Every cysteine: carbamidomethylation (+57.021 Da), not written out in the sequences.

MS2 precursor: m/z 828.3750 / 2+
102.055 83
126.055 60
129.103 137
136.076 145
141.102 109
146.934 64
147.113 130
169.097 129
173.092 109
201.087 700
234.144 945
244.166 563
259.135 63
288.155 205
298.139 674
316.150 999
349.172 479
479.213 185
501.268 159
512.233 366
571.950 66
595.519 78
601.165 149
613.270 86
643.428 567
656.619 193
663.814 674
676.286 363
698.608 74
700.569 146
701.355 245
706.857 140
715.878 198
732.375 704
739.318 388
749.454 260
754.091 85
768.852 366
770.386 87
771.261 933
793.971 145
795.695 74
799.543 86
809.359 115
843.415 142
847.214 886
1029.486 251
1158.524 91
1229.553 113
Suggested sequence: AEEPAEGEAAAEGEAPK (prob. 99%)
Bond coverage: 8 of 16 | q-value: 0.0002 | Source protein: DUF4201 domain-containing protein (Tb11.02.0210, Q386P9) | Taxon: Trypanosoma brucei | Neutral mass: 1654.735 Da
Labelled peaks: 102.055 is Imm-E, 129.103 is y1-H2O, 147.113 is y1, 173.092 is a2, 201.087 is b2, 244.166 is y2, 298.139 is int. EPA, 501.268 is y5, 663.814 is y14^2, 843.415 is y9, 1029.486 is y11, 1158.524 is y12

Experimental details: Sample origin: Trypanosoma brucei. Conditions of this sample: material: cells; time: bloodstream form. The sample was digested using trypsin. Acquired on Q Exactive. Fragments with a clear isotope pattern were recalculated as singly charged ions.